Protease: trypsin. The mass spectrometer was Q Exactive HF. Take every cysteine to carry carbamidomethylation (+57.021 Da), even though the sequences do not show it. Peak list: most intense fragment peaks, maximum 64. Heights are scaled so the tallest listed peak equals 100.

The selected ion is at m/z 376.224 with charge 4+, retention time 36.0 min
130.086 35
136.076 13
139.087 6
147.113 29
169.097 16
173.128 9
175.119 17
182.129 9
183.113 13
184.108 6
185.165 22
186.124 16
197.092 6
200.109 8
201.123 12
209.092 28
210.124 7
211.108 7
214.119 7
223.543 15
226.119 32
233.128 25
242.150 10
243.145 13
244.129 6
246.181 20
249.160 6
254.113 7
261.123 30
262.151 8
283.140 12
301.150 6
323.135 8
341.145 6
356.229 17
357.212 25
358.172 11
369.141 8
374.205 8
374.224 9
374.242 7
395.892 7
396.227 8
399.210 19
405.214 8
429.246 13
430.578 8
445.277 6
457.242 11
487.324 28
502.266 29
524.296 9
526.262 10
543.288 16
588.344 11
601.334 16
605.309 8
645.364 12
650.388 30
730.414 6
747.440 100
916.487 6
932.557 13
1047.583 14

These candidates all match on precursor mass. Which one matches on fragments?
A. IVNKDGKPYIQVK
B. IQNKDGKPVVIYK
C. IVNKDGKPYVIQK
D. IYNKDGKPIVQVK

IVNKDGKPYIQVK, candidate A.

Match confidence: 0.99
Matched peaks: {"147.11": "y1", "246.18": "y2", "374.24": "y3", "487.32": "y4", "650.39": "y5", "747.44": "y6", "374.22": "y6^2+", "932.56": "y8", "1047.58": "y9", "524.30": "y9^2+", "588.34": "y10^2+", "645.36": "y11^2+", "430.58": "y11^3+", "130.09": "y1-NH3", "356.23": "y3-H2O", "357.21": "y3-NH3", "730.41": "y6-NH3", "185.17": "a2", "186.12": "int GK", "214.12": "int VN", "233.13": "int PY-CO", "242.15": "int IQ", "243.15": "int NK", "244.13": "int KD", "261.12": "int PY", "301.15": "int KDG", "358.17": "int NKD", "374.21": "int PYI", "405.21": "int YIQ", "429.25": "int KDGK", "457.24": "int VNKD", "502.27": "int PYIQ", "601.33": "int PYIQV", "136.08": "imm Y"}